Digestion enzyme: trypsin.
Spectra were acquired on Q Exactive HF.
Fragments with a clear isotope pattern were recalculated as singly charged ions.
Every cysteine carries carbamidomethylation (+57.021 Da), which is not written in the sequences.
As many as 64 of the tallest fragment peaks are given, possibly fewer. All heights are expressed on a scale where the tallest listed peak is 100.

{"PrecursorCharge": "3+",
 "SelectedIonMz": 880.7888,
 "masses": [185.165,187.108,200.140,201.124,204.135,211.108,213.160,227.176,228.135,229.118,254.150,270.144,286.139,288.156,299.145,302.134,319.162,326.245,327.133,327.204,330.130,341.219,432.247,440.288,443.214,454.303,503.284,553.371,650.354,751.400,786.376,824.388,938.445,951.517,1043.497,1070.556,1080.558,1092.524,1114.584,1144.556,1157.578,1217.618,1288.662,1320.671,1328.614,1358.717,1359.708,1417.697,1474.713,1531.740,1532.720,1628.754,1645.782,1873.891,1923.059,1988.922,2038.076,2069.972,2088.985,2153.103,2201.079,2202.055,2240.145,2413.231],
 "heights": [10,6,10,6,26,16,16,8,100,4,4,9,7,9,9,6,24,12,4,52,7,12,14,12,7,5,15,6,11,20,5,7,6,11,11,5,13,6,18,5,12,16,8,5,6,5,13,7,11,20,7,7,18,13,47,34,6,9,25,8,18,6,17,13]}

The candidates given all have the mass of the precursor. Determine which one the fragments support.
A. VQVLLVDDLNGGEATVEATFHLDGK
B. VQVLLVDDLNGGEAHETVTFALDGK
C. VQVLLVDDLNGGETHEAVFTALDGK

VQVLLVDDLNGGEAHETVTFALDGK, candidate B. Matches among the b and y ions: 18 for A, 23 for B and 19 for C.

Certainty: very high
Explained peaks:
int VL-CO	185.165
y2-NH3	187.108
a2	200.140
int TV	201.124
y2	204.135
b2-NH3	211.108
int VL	213.160
int LL	227.176
b2	228.135
int DL	229.118
int LDG	286.139
y3-NH3	302.134
y3	319.162
int VLL	326.245
b3	327.204
int VDD	330.130
int QVL	341.219
y4	432.247
b4	440.288
int LVDD	443.214
int QVLL	454.303
y5	503.284
b5	553.371
y6	650.354
y7	751.400
y9	951.517
y10	1080.558
y21-NH3 2+	1092.524
y22 2+	1157.578
y11	1217.618
y12	1288.662
y13	1417.697
y14	1474.713
y15	1531.740
y16-NH3	1628.754
y16	1645.782
y18	1873.891
y19	1988.922
y20-H2O	2069.972
y21	2201.079
y23	2413.231